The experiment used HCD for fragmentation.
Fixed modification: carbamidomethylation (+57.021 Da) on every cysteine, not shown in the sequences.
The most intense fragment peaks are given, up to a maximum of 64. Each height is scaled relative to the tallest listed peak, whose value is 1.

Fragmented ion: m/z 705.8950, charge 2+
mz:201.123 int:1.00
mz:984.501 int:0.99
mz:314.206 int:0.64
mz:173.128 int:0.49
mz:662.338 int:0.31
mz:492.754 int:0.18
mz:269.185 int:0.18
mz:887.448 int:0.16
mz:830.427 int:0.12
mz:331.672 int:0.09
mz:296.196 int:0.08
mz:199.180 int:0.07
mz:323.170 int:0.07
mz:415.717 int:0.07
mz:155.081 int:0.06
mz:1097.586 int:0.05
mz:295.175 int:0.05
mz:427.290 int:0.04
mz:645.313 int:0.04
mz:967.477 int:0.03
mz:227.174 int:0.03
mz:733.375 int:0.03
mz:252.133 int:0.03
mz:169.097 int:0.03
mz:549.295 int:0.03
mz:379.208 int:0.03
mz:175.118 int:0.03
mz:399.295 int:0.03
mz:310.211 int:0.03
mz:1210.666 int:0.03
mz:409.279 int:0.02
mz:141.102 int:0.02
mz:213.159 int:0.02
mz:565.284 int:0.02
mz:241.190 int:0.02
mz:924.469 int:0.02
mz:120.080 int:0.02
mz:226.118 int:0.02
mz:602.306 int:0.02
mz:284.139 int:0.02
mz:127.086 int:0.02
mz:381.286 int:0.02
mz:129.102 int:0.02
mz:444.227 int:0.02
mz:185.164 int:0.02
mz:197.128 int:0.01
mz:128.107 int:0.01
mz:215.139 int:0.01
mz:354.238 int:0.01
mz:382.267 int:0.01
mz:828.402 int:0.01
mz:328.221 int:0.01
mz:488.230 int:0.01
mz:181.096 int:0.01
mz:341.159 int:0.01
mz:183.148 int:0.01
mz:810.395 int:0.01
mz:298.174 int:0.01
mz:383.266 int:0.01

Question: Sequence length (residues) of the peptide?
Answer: Length: 13 residues.

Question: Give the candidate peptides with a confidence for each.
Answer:
- TVILPGPAPWGFR - very high, 99%

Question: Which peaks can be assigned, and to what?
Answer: imm F (120.080); int(PG-28) (127.086); int(PA-28) (141.102); int(PG) (155.081); int(PA) (169.097); a2 (173.128); y1 (175.118); int(VI-28) (185.164); int(IL-28) (199.180); b2 (201.123); int(VI) (213.159); int(GPA) (226.118); int(IL) (227.174); int(PGP) (252.133); int(PW) (284.139); b3-18 (296.196); b3 (314.206); int(PGPA) (323.170); int(PWG) (341.159); y3 (379.208); a4 (399.295); b4-18 (409.279); y7^2 (415.717); b4 (427.290); y8^2 (444.227); int(PWGF) (488.230); y9^2 (492.754); y10^2 (549.295); y4 (565.284); y5-17 (645.313); y5 (662.338); y6 (733.375); y7 (830.427); y8 (887.448); y9-17 (967.477); y9 (984.501); y10 (1097.586); y11 (1210.666)

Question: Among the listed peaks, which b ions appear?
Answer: b2, b3 and b4.